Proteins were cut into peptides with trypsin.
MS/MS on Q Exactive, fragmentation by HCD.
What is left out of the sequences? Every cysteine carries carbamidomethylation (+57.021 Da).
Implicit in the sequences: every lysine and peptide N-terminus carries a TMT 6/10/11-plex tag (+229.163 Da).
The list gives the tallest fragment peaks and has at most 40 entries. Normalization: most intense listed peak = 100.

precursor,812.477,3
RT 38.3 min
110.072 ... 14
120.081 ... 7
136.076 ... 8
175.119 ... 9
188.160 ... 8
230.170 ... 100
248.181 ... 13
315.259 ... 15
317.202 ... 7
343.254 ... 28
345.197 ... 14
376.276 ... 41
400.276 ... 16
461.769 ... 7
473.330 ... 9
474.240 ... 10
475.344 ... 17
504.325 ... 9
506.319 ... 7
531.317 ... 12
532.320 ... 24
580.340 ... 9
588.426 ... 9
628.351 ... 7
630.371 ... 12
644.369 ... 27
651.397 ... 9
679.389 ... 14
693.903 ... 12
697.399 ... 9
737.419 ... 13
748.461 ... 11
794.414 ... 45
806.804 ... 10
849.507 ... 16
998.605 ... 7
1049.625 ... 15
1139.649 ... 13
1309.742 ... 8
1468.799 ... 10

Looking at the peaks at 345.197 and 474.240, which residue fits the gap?
The match is glutamate (E): gap 129.043, residue mass 129.043.

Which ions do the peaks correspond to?
mz,ion
376.276,y1
475.344,y2
588.426,y3
748.461,y4
849.507,y5
1049.625,y7
345.197,b1
474.240,b2
580.340,b6 2+
644.369,b7 2+
693.903,b8 2+
737.419,b9 2+
630.371,y9-NH3 2+
317.202,a1
806.804,parent-NH3 3+
230.170,cleaved tag

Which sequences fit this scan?
  DELTKNQVSLTCLVK (99%)

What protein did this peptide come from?
Immunoglobulin gamma-1 heavy chain (P0DOX5), residues 358 to 372; it is shared, with other genes numbering 1.